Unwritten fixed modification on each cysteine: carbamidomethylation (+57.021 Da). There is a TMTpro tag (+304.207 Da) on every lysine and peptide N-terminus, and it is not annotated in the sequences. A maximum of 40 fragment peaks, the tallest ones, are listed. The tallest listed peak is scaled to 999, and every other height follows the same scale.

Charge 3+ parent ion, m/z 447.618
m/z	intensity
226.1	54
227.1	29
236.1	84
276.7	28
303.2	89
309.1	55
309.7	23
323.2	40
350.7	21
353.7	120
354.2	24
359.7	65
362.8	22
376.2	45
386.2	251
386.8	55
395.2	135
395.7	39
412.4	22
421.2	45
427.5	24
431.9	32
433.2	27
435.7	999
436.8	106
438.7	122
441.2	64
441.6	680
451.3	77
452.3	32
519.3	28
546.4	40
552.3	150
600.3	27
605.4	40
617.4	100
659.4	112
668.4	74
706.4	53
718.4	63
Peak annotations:
276.7 y2++
353.7 y4-H2O++
359.7 b4++
362.8 y4++
386.2 b5-H2O++
395.2 b5++
441.6 prec-H2O+++
451.3 y1
452.3 y1 isotope
546.4 b2
552.3 y2
600.3 b3-NH3
605.4 y3-H2O
617.4 b3
706.4 y4-H2O
718.4 b4
Peptide candidates:
  QLATATK - near certain
Modifications: only the fixed ones
Monoisotopic mass: 1339.8320 Da
Bond coverage: 5 of 6
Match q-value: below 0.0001
Source protein: cAMP-binding proteins-catabolite gene activator and regulatory subunit of cAMP-dependent protein kinase (KY5_2744, A0A291Q809)
Position in protein: 14-20
Observed mass: 1339.832 Da

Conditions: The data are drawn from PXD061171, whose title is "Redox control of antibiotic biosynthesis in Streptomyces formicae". The sample originates from Streptomyces formicae. The sample: material: whole-cell biomass; medium: SFM agar; time: 5 days growth. Peptides were produced with trypsin as the protease. Run on Orbitrap Eclipse, fragmented with CID. Fragment masses are of low resolution, good to about 0.5 m/z.